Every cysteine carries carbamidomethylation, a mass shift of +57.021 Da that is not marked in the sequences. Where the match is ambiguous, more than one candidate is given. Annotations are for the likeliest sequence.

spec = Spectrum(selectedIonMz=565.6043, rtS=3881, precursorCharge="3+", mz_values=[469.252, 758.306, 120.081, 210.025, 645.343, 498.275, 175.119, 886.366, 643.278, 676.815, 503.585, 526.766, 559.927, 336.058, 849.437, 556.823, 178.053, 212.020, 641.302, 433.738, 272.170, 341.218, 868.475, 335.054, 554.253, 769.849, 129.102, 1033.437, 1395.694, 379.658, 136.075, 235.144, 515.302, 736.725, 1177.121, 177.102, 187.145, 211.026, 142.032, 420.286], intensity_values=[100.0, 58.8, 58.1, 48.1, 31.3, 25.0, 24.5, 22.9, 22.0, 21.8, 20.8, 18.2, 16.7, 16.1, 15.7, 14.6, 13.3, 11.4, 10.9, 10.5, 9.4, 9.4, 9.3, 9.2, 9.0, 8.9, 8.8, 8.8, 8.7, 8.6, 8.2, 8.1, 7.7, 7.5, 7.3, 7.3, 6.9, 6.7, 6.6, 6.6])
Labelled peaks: y8^2 at 469.252 | b7 at 758.306 | F immonium at 120.081 | y5-NH3 at 645.343 | y4-NH3 at 498.275 | y1 at 175.119 | b9 at 886.366 | b6 at 643.278 | y12^2 at 676.815 | y13^3 at 503.585 | y9^2 at 526.766 | prec-NH3^3 at 559.927 | y7-NH3 at 849.437 | y11^2 at 641.302 | y7^2 at 433.738 | y2 at 272.170 | b10 at 1033.437 | b7^2 at 379.658 | y4 at 515.302
First choice: ADRANDDAGFFSRPR (confidence 99%)
Modified residues: none
Molecular formula: C71H107N25O24
Monoisotopic mass: 1693.7921 Da
Error: -0.6 ppm
Explained intensity: 68%
Bond coverage: 11 of 14
Neutral mass: 1693.791 Da

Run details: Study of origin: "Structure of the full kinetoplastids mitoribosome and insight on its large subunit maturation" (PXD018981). The study covers Leishmania tarentolae and Trypanosoma cruzi cruzi. Cleavage enzyme: trypsin. Recorded on Q Exactive.